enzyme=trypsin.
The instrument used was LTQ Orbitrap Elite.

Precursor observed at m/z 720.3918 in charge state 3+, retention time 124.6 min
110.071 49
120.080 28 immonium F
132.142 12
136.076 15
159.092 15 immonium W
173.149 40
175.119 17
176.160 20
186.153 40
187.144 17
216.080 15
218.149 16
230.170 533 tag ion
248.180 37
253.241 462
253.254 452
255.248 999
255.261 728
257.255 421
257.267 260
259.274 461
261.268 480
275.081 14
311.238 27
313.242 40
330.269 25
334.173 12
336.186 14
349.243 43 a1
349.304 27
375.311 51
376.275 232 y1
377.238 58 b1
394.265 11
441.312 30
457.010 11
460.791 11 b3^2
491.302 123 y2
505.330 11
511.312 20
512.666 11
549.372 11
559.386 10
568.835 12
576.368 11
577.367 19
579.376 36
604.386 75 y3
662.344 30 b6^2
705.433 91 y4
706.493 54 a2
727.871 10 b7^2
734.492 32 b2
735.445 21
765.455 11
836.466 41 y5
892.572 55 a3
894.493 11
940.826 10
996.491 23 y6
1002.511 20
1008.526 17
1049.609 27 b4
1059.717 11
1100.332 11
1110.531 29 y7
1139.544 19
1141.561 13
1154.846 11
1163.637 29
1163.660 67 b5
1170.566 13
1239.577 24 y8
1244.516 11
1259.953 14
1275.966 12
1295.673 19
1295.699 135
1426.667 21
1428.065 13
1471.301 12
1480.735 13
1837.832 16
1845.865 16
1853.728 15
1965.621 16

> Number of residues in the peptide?
11 residues in total.

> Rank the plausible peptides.
[+229.1629]-FK[+229.1629]WENC[+57.0215]MTIDK[+229.1629], probability 99%

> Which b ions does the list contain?
b1, b2, b3, b4, b5, b6 and b7.

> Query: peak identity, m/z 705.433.
m/z 705.433, ion y4, the last 4 residues (TIDK), charge 1+.